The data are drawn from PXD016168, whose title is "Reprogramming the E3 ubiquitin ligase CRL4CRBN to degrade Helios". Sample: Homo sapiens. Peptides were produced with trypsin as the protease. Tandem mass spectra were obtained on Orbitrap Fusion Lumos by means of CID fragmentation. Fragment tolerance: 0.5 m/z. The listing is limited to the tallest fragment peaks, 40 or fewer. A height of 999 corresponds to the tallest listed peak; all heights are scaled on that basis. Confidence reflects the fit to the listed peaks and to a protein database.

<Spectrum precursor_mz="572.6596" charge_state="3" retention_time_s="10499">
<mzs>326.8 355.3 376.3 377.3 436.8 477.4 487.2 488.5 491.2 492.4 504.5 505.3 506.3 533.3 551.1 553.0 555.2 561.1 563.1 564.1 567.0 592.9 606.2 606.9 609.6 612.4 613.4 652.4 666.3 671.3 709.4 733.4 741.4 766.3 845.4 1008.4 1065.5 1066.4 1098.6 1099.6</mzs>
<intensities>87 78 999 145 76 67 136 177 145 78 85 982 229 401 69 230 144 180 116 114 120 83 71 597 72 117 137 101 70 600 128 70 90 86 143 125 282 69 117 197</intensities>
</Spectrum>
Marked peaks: y1 +K[TMT6plex] (376.3), y2 +E (505.3), y4 +DL (733.4), y6(2+) +EL (488.5), y7(2+) +E (553.0), y8(2+) +L (609.6), y9(2+) +L (666.3), y11(2+) +SI (766.3), b6 (612.4), b7 +E (741.4), b10 +ELD (1098.6), b11(2+) +L (606.2), b12(2+) +E (671.3), y2-18 (487.2), p-18(3+) (567.0), y1+i (377.3), y2+i (506.3)
Proposed peptide: NASILLEELDLEK[TMT6plex]
Probability correct: 99%
PTMs: a TMT 6/10/11-plex tag on K13; Chemical formula: C73[13C]4H131N16[15N]O26; Calculated mass: 1714.9556 Da; Precursor error: +0.8 ppm; Matched intensity: 55%; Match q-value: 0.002; Neutral mass: 1714.957 Da; Order not fixed by the main ion series: N1-A2, S3-I4, E8-L9